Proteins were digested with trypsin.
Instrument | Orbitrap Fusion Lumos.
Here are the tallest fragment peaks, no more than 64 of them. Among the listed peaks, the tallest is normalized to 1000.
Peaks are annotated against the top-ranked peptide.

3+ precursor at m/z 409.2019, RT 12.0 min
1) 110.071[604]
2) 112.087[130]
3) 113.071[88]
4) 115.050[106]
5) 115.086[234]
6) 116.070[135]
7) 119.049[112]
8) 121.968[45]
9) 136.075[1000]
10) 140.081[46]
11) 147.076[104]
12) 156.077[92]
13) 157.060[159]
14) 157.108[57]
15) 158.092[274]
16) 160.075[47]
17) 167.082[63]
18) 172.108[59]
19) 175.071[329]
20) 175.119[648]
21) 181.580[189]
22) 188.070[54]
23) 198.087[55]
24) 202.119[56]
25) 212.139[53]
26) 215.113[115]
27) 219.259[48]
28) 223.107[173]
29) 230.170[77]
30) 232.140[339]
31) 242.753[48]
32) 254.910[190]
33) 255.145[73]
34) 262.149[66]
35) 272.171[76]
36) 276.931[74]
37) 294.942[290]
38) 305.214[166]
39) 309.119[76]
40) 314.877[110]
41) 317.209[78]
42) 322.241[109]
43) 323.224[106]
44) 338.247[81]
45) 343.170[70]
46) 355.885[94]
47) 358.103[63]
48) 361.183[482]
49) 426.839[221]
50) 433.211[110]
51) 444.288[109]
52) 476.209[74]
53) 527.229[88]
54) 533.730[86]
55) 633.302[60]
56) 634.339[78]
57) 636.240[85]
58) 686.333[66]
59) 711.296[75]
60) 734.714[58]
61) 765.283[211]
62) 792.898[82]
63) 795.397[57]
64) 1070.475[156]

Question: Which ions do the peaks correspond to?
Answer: Imm-R-NH3 at 112.09; y1-H2O at 157.11; y1-NH3 at 158.09; y1 at 175.12; y2-NH3 at 215.11; y2 at 232.14; cleaved tag at 305.21; y3-H2O at 343.17; y3 at 361.18; b4^2 at 433.21; y4 at 476.21; y5 at 636.24; y6 at 765.28

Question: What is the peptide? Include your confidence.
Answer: [+304.2071]-REC[+57.0215]DEGR (very strong, 99%)